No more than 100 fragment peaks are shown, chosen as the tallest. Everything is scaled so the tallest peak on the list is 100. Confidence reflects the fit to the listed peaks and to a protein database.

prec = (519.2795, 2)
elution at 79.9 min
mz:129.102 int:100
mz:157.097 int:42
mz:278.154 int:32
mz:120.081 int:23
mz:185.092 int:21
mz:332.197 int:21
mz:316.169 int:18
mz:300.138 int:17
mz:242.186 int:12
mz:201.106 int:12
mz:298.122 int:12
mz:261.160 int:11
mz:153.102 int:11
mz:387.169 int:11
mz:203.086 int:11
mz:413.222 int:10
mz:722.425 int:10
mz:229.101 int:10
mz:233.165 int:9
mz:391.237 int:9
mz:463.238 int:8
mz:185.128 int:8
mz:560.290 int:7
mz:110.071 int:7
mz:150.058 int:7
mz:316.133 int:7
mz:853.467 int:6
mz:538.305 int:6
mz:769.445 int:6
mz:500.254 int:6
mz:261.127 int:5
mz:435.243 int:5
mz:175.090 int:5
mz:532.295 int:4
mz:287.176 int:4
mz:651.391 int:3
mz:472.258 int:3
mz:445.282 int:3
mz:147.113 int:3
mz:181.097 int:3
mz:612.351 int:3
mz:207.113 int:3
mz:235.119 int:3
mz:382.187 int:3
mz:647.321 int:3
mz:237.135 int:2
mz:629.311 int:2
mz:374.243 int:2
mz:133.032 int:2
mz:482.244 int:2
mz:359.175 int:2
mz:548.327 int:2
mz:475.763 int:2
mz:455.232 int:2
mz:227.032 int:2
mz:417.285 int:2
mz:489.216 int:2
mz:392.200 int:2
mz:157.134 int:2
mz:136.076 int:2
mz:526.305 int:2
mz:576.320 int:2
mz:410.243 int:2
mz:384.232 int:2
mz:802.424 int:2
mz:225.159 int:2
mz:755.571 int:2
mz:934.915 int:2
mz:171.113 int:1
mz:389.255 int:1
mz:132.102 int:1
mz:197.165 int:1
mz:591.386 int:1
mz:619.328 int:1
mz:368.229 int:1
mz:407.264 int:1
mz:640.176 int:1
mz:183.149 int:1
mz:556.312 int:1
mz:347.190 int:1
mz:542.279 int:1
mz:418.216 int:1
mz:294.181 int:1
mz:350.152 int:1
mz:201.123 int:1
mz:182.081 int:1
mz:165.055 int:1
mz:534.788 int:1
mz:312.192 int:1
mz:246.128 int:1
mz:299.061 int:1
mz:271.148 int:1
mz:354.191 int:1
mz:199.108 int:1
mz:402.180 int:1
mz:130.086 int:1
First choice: SPMALFLKM
Match confidence: almost certain, 99%
Lower-ranked matches: none in contention
Modifications: none; Elemental formula: C48H80N10O11S2; Bond coverage: 8 of 8; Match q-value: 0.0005; From protein: Tyrosine-protein kinase JAK1 (JAK1, P23458); Protein positions: 1083-1091; Species: Homo sapiens; Precursor neutral mass: 1036.544 Da; Order taken from the database: none
Fragment annotation: 150.058 is y1 +M | 278.154 is y2 +K | 391.237 is y3 +L | 538.305 is y4 +F | 651.391 is y5 +L | 722.425 is y6 +A | 853.467 is y7 +M | 475.763 is y8++ +P | 185.092 is b2 +SP | 316.133 is b3 +M | 387.169 is b4 +A | 500.254 is b5 +L | 647.321 is b6 +F | 261.127 is y2-NH3 | 298.122 is b3-H2O | 482.244 is b5-H2O | 629.311 is b6-H2O | 157.097 is a2 | 359.175 is a4 | 472.258 is a5 | 619.328 is a6 | 300.138 is int. PMA | 316.169 is int. MAL | 332.197 is int. ALF | 374.243 is int. LFL | 389.255 is int. FLK | 413.222 is int. PMAL | 445.282 is int. ALFL | 463.238 is int. MALF | 560.290 is int. PMALF | 120.081 is F immonium

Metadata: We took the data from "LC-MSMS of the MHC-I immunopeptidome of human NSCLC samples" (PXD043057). The material is from Homo sapiens. Sample details: material: lung tumor tissue; clinical group: non-small cell lung carcinoma; extract: MHC class I immunoprecipitation (W6/32), eluted peptides. The samples were not digested with a protease. For these measurements the instrument was orbitrap.